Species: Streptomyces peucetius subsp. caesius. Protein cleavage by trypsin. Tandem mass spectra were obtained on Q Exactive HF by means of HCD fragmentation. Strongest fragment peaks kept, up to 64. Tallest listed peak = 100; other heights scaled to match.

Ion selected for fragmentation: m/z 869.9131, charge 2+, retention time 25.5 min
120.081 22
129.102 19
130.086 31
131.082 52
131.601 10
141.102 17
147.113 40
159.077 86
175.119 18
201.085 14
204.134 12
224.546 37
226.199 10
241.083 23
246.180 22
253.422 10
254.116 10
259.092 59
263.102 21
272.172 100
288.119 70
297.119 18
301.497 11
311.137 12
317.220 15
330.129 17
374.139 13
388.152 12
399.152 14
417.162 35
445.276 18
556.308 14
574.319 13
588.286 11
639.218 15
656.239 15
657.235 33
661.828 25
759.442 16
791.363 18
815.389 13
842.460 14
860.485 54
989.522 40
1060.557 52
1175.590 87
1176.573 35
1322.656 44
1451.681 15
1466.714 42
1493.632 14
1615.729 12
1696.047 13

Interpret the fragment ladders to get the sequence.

The neutral mass of the precursor (m/z 869.9131, 2+) is 1737.812 Da.

y series, C-terminal residue first, counted from water plus a proton (19.018):
y1 147.113: +128.095 = K
y2 246.180: +99.067 = V
y3 317.220: +71.040 = A
y4 445.276: +128.056 = Q
y5 574.319: +129.043 = E
y6 759.442: +185.123 = K(+57.02)
y7 860.485: +101.043 = T
y8 989.522: +129.037 = E
y9 1060.557: +71.035 = A
y10 1175.590: +115.033 = D
y11 1322.656: +147.066 = F
y12 1451.681: +129.025 = E
From the final y ion to the whole peptide (MH+): 287.14 = possibly M + R, or T + W (order not shown)

b-ion series, N-terminus onward, starting at 1.007 (a proton):
b2 159.077: +158.070 = possibly A + S, or G + T (order not shown)
b3 288.119: +129.042 = E
b4 417.162: +129.043 = E
b 1493.632: +1076.470 = residues left unassigned
Gap between the last b ion and the whole peptide (MH+, less water): 227.18 = possibly K + V (order not shown)

That gives <gap 158.070>EEFDAETK[Carbamidomethyl]EQAVK; these steps do not settle the rest.

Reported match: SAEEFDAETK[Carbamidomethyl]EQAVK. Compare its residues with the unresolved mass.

Gap 158.070 -> SA (158.069)
Calculated mass 1737.806 Da; observed 1737.812 Da.

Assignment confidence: 0.90
Fragment ions: {"147.11": "y1", "246.18": "y2", "317.22": "y3", "445.28": "y4", "574.32": "y5", "759.44": "y6", "860.49": "y7", "989.52": "y8", "1060.56": "y9", "1175.59": "y10", "1322.66": "y11", "661.83": "y11(2+)", "1451.68": "y12", "159.08": "b2", "288.12": "b3", "417.16": "b4", "1493.63": "b13", "129.10": "y1-H2O", "130.09": "y1-NH3", "556.31": "y5-H2O", "842.46": "y7-H2O", "399.15": "b4-H2O", "131.08": "a2", "201.09": "int(AE)", "241.08": "int(EE-H2O)", "259.09": "int(EE)", "263.10": "int(FD)", "330.13": "int(AEE)", "120.08": "imm. F"}